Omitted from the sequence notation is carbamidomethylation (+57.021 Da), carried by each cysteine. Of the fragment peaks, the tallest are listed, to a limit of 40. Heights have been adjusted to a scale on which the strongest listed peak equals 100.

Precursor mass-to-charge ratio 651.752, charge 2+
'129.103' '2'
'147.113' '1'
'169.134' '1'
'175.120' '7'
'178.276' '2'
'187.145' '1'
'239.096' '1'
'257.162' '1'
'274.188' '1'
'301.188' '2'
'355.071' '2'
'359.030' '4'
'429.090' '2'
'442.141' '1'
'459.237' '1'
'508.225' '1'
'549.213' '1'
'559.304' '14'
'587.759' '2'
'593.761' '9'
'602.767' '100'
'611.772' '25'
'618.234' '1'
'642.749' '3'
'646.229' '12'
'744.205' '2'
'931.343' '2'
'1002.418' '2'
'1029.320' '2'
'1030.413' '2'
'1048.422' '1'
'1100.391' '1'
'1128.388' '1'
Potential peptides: not identified
Precursor neutral mass: 1301.489 Da

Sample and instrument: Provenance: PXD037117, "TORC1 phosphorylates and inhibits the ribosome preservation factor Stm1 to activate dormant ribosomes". The study's record names Saccharomyces cerevisiae and Homo sapiens. The sample: extract: phosphopeptides (Fe(III)-IMAC enrichment). For these measurements the instrument was Orbitrap Fusion Lumos.